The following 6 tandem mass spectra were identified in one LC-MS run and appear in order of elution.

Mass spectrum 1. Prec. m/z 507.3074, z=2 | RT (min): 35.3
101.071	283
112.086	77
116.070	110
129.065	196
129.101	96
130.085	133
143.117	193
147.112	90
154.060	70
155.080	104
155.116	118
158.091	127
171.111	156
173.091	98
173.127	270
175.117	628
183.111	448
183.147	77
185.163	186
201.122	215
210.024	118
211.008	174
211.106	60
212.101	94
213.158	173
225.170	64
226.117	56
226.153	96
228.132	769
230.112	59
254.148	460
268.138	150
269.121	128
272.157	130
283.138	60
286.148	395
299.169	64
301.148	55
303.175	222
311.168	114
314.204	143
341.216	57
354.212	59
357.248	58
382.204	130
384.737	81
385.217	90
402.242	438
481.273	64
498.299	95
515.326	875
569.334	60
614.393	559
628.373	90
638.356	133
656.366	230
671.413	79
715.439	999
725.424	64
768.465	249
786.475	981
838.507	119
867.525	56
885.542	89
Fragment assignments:
- y1 +R, 175.117
- y2 +Q, 303.175
- y3 +V, 402.242
- y4 +L, 515.326
- y5 +V, 614.393
- y6 +T, 715.439
- y7 +A, 786.475
- y8 +V, 885.542
- b2 +GA, 129.065
- b3 +V, 228.132
- b4 +A, 299.169
- y1-17, 158.091
- y2-17, 286.148
- y3-17, 385.217
- y7-18, 768.465
- y7-18^2, 384.737
- y8-18, 867.525
- b5-18, 382.204
- b6-18, 481.273
- a2, 101.071
- parent-18^2, 498.299
- int. AV-28, 143.117
- int. AT-18, 155.080
- int. AV, 171.111
- int. AT, 173.091
- int. TV-28, 173.127
- int. TV-18, 183.111
- int. VL-28, 185.163
- int. TV, 201.122
- int. VL, 213.158
- int. VAT-18, 254.148
- int. VAT, 272.157
- int. TVL, 314.204
- int. LVQ, 341.216
- imm(R-17), 112.086
Best match: GAVATVLVQR, very strong, 99%
Formula: C44H80N14O13; Precursor mass error: -2.6 ppm

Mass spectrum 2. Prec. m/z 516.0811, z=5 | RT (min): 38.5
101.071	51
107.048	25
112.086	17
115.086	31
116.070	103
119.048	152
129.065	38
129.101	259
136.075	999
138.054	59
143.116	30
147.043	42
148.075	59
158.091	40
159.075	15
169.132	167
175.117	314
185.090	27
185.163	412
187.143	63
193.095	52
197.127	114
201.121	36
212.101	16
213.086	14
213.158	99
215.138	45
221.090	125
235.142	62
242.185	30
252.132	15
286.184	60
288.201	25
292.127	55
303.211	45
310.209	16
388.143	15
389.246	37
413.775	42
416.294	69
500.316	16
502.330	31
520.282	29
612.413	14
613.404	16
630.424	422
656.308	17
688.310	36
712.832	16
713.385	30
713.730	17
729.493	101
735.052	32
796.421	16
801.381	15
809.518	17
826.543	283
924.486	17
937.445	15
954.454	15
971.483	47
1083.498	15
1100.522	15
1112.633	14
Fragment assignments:
- y1 +R, 175.117
- y2 +K, 303.211
- y3 +L, 416.294
- y5 +IT, 630.424
- y6 +V, 729.493
- y7 +P, 826.543
- y7^2, 413.775
- y10 +GND, 1112.633
- b2 +IV, 213.158
- y1-17, 158.091
- y2-17, 286.184
- y4-17, 500.316
- y5-18, 612.413
- y5-17, 613.404
- y7-17, 809.518
- a2, 185.163
- int. GA-28, 101.071
- int. GA, 129.065
- int. TG, 159.075
- int. PV-28, 169.132
- int. DP-28, 185.090
- int. IT-28, 187.143
- int. YG-28, 193.095
- int. PV, 197.127
- int. DP, 213.086
- int. IT, 215.138
- int. YG, 221.090
- int. LK, 242.185
- int. YGA, 292.127
- int. PVI, 310.209
- int. TGND, 388.143
- imm(R-17), 112.086
- imm(Y), 136.075
Best match: IVYGAM[Oxidation]EGLREKTGNDPVITLKR, strong, 90%
Formula: C112H190N32O35S; Precursor mass error: -3.9 ppm

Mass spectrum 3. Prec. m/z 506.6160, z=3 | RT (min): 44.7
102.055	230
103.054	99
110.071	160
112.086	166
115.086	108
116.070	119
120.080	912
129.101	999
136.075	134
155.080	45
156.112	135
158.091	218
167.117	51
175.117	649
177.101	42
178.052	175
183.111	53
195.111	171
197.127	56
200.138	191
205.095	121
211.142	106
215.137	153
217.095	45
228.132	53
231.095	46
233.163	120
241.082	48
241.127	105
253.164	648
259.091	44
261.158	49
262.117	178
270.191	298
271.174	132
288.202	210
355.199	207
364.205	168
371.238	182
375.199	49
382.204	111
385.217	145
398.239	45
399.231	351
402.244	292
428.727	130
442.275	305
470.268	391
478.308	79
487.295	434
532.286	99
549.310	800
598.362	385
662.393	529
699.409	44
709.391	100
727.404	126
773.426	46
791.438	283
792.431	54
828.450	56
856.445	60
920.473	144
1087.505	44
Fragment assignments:
- y1 +R, 175.117
- y2 +L, 288.202
- y3 +N, 402.244
- y4 +F, 549.310
- y5 +L, 662.393
- y6 +E, 791.438
- y7 +E, 920.473
- b2 +LR, 270.191
- b3 +E, 399.231
- b4 +A, 470.268
- b5 +K, 598.362
- b6 +E, 727.404
- b6^2, 364.205
- b7 +E, 856.445
- b7^2, 428.727
- y1-17, 158.091
- y2-17, 271.174
- y3-17, 385.217
- y4-17, 532.286
- y6-18, 773.426
- b2-17, 253.164
- b3-17, 382.204
- b6-18, 709.391
- b6-18^2, 355.199
- a3, 371.238
- a4, 442.275
- a6, 699.409
- a7, 828.450
- int. AK, 200.138
- int. NL, 228.132
- int. EE-28, 231.095
- int. LF-28, 233.163
- int. EE-18, 241.082
- int. EE, 259.091
- int. LF, 261.158
- int. FN, 262.117
- int. LFN, 375.199
- imm(E), 102.055
- imm(R-17), 112.086
- imm(F), 120.080
Best match: LREAKEELFNLR, very strong, 99%
Formula: C67H112N20O20; Precursor mass error: -6.6 ppm

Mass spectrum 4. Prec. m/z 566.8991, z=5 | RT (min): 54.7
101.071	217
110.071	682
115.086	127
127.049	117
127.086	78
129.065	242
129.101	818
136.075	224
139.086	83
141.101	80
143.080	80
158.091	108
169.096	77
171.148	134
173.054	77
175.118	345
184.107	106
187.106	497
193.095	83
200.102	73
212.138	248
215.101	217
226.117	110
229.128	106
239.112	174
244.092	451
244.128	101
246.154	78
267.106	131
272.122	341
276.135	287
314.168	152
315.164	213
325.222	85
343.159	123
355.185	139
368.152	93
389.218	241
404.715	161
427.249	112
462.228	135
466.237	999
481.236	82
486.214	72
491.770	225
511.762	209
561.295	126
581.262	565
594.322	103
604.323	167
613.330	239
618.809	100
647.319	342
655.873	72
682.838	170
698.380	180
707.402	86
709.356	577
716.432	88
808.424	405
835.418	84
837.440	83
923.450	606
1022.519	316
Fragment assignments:
- y1 +R, 175.118
- y2 +A, 246.154
- y4 +GY, 466.237
- y5 +D, 581.262
- y6 +K, 709.356
- y6^2, 355.185
- y7 +V, 808.424
- y7^2, 404.715
- y8 +D, 923.450
- y8^2, 462.228
- y9 +V, 1022.519
- y9^2, 511.762
- y10^2 +V, 561.295
- y11^2 +D, 618.809
- y12^2 +G, 647.319
- y13^2 +A, 682.838
- b2 +M[Oxidation]K, 276.135
- b3 +I, 389.218
- b6 +ILT, 716.432
- b7^2 +H, 427.249
- b8^2 +E, 491.770
- b11^2 +VSG, 613.330
- b13^2 +LG, 698.380
- y1-17, 158.091
- y2-17, 229.128
- b2-64, 212.138
- b3-64, 325.222
- b11-18^2, 604.323
- int. GA-28, 101.071
- int. AA-28, 115.086
- int. GA, 129.065
- int. AA, 143.080
- int. VS-18, 169.096
- int. GD, 173.054
- int. VS, 187.106
- int. GAA, 200.102
- int. DV, 215.101
- int. TH, 239.112
- int. AGD, 244.092
- int. KD, 244.128
- int. HE, 267.106
- int. GDV, 272.122
- int. DVV, 314.168
- int. SGLG, 315.164
- int. AGDV, 343.159
- int. THE, 368.152
- int. LTHE, 481.236
- imm(H), 110.071
- imm(Y), 136.075
Best match: M[Oxidation]KIILTHEVSGLGAAGDVVDVKDGYAR, very strong, 98%
Formula: C123H204N34O40S; Precursor mass error: -3.7 ppm

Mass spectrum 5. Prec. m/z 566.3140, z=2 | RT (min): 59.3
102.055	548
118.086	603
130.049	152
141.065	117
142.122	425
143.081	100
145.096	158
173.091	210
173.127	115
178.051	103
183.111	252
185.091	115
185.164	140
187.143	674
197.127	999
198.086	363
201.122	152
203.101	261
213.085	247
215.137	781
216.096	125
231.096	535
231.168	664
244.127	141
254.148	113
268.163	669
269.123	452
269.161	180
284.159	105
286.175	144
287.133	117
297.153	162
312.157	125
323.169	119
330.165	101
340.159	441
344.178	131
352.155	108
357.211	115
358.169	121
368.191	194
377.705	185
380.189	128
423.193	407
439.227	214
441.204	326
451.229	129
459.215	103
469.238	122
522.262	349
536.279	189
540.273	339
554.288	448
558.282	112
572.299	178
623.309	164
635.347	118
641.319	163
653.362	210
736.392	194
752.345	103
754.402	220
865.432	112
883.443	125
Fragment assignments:
- y1 +V, 118.086
- y2 +L, 231.168
- b2 +IT, 215.137
- b3 +A, 286.175
- b4 +A, 357.211
- b7 +GGT, 572.299
- b2-18, 197.127
- b3-18, 268.163
- b7-18, 554.288
- b8-18, 653.362
- b9-18, 754.402
- b10-18, 883.443
- a2, 187.143
- int. GGT-18, 198.086
- int. GGT, 216.096
- int. TAA, 244.127
- int. AGGT, 287.133
- int. VTE, 330.165
- int. TEL, 344.178
- imm(E), 102.055
Best match: ITAAGGTVTELV, very strong, 99%
Formula: C49H86N12O18; Precursor mass error: -4.3 ppm

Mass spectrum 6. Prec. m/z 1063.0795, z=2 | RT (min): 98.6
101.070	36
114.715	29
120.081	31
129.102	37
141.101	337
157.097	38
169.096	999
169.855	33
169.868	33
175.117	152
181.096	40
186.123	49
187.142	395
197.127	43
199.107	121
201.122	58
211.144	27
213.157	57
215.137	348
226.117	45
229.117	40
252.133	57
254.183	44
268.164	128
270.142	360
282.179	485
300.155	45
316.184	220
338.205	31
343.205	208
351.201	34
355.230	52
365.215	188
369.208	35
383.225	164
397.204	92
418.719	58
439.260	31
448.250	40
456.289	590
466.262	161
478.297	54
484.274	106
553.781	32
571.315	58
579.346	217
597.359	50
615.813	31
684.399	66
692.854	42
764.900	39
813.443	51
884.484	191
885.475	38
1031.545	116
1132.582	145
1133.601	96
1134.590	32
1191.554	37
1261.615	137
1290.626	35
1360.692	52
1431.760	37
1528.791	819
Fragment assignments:
- y1 +R, 175.117
- y3 +PA, 343.205
- y4 +L, 456.289
- y5 +D, 571.315
- y6 +L, 684.399
- y7 +E, 813.443
- y8 +A, 884.484
- y9 +F, 1031.545
- y10 +T, 1132.582
- y12 +VE, 1360.692
- y14 +PA, 1528.791
- y14^2, 764.900
- b2 +TI, 215.137
- b3 +T, 316.184
- b5 +PA, 484.274
- b6 +L, 597.359
- y4-17, 439.260
- b2-18, 197.127
- b5-18, 466.262
- b6-18, 579.346
- a2, 187.142
- int. PA-28, 141.101
- int. PA, 169.096
- int. TP-18, 181.096
- int. TP, 199.107
- int. VE-28, 201.122
- int. LP, 211.144
- int. VE, 229.117
- int. TPA-18, 252.133
- int. PAV, 268.164
- int. TPA, 270.142
- int. PAL, 282.179
- int. AVE, 300.155
- int. ITPA, 383.225
- int. PAVE, 397.204
- imm(F), 120.081
Best match: TITPALPAVETFAELDLPAR, very strong, 99%
Formula: C97H157N23O30; Precursor mass error: -1.0 ppm

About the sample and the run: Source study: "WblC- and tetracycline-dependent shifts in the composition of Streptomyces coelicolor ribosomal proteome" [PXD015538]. The sample is from Streptomyces coelicolor A3(2). The study tests whether the antibiotic-responsive transcription factor WblC (WhiB7) changes the protein composition of ribosomes during tetracycline stress in Streptomyces coelicolor. 70S ribosome fractions from untreated wild type, tetracycline-treated wild type and tetracycline-treated ΔwblC cells were compared by label-free quantitative proteomics. Experimental condition: strain: A3(2); material: 70S ribosome fraction; genotype: wblC deletion mutant; treatment: tetracycline; dose: 0.25 µg/ml; time: 2 h. Enzyme: trypsin. The mass spectrometer used was Q Exactive, with HCD as the fragmentation method.